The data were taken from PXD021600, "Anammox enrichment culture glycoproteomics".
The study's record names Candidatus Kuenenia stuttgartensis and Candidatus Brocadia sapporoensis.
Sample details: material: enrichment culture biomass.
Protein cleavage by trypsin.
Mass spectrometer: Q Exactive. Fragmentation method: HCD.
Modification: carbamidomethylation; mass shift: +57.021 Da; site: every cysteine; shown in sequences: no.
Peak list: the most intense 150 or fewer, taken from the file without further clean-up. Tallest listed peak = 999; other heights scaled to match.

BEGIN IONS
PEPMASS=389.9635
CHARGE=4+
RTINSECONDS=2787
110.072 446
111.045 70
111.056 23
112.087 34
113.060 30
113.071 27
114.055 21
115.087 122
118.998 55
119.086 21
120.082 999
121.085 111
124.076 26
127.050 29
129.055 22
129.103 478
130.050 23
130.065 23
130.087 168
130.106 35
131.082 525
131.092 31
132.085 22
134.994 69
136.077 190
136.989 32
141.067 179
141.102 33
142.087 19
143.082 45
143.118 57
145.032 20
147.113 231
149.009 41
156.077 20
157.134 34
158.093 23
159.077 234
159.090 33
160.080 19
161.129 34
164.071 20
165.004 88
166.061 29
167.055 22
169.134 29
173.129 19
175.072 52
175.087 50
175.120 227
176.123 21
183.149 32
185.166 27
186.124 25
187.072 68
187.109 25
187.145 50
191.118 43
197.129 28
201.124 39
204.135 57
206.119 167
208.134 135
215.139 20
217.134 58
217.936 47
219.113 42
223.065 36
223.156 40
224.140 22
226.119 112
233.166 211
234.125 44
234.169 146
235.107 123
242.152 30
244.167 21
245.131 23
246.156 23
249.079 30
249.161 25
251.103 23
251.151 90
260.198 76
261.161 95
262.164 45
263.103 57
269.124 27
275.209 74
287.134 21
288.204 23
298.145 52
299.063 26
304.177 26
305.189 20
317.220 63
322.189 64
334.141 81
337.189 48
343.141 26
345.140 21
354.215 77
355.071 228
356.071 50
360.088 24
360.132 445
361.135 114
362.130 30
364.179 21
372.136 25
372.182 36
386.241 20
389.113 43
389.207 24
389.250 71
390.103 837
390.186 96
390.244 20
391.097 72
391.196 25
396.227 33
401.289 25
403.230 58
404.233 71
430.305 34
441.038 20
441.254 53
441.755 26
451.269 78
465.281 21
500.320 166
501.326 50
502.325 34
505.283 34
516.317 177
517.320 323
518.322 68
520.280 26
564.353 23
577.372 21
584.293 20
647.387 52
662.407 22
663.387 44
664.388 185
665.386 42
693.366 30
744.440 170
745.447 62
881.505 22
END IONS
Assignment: SAADFALHPFPQKK [99%]
PTMs: none
Elemental formula: C73H109N19O19
Theoretical neutral mass: 1555.8147 Da
Matched intensity: 37%
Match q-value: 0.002
Protein match: Putative NAD(P) oxidoreductase, FAD-containing subunit (KsCSTR_10300, Q1PYR5)
Position in protein: 87-100
Precursor neutral mass: 1555.825 Da
Order not fixed by the main ion series: S1-A2, A3-D4, F5-L7, P11-Q12
Peaks accounted for: 147.113 = y1+, 275.209 = y2+, 500.320 = y4+, 647.387 = y5+, 744.440 = y6+, 881.505 = y7+, 441.254 = y7++, 159.077 = b2+, 345.140 = b4+, 129.103 = y1-H2O+, 130.087 = y1-NH3+, 386.241 = y3-NH3+, 242.152 = y4-NH3++, 141.067 = b2-H2O+, 131.082 = a2+, 322.189 = internal-ALH, 334.141 = internal-ADF, 354.215 = internal-PQK, 110.072 = imm. H, 120.082 = imm. F, 121.085 = imm. F M+1, 131.092 = y1-NH3+ M+1, 132.085 = a2+ M+1, 160.080 = b2+ M+1, 441.755 = y7++ M+1, 501.326 = y4+ M+1, 502.325 = y4+ M+2, 745.447 = y6+ M+1